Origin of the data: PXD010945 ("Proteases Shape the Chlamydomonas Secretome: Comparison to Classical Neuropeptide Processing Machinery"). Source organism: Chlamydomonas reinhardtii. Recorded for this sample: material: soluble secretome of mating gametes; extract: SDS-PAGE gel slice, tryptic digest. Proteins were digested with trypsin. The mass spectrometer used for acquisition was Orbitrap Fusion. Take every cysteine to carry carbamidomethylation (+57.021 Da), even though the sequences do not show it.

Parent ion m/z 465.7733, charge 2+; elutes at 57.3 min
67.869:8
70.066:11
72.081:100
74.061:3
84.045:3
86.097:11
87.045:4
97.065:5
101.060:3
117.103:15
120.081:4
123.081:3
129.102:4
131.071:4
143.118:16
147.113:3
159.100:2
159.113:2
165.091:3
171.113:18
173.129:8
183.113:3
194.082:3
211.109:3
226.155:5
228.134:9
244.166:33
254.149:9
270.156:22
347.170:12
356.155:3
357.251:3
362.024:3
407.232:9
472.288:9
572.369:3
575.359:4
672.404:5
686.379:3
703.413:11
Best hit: VQQAFLPK (confident)
PTMs: none; Precursor error: -1.5 ppm; Matched intensity: 56%; Cleavages seen: 5 of 7; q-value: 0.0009; Protein: tRNA ligase phosphodiesterase domain-containing protein (CHLRE_07g352800v5, A0A2K3DLH3); Protein positions: 121-128; Taxon: Chlamydomonas reinhardtii; Neutral mass: 929.532 Da
Peak identities: 70.066: P immonium, 72.081: V immonium, 84.045: Q-17 immonium, 86.097: L/I immonium, 120.081: F immonium, 129.102: y1-18, 147.113: y1, 211.109: b2-17, 226.155: y2-18, 228.134: b2, 244.166: y2, 347.170: int QAF, 357.251: y3, 575.359: y5, 703.413: y6